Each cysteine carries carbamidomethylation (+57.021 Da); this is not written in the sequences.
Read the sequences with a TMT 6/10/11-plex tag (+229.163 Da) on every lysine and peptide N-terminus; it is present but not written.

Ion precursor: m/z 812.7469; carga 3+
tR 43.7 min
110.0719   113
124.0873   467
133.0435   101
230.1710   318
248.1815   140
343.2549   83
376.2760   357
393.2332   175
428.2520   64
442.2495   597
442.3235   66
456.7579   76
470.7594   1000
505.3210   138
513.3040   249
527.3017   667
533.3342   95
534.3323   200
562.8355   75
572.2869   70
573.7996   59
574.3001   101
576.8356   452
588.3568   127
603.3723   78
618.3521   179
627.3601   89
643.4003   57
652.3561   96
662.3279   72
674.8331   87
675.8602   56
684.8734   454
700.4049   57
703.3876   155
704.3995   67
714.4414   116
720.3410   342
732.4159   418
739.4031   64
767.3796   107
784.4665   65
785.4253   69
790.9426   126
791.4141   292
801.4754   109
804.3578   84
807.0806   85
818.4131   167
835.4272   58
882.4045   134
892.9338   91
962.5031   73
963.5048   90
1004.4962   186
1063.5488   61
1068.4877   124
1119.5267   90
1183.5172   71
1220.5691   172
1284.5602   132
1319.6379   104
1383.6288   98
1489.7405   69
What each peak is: immonium H = 110.07, whole tag = 230.17, y1 = 376.28, b1 = 393.23, y2 = 505.32, b8++ = 576.84, y3-CH4SO = 588.36, b3 = 603.37, b9-H2O++ = 618.35, b9++ = 627.36, y3 = 652.36, b10-H2O++ = 675.86, b10++ = 684.87, y4-CH4SO = 703.39, b4 = 732.42, y4 = 767.38, parent-CH4SO+++ = 791.41, y5-CH4SO = 818.41, b12++ = 835.43, y5 = 882.40, b13++ = 892.93, y6-CH4SO = 1004.50, y6 = 1068.49, y7 = 1183.52, y8-CH4SO = 1220.57, y8 = 1284.56
Candidate: YPIEHGIITN(deam)WDDM(ox)EK
Assignment confidence: very high, 99%
Modified residues: deamidation on N10 and oxidation on M14
Bonds covered: 11 of 15
Residues the ladder does not order: P2-I3, H5-I8

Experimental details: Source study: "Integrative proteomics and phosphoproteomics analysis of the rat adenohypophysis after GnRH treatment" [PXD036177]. The sample was obtained from Rattus norvegicus. Conditions of this sample: material: adenohypophysis; multiplexed conditions: negative control and GnRH (gonadorelin) treated. Enzyme: trypsin. The mass spectrometer used was Q Exactive HF, with HCD as the fragmentation method.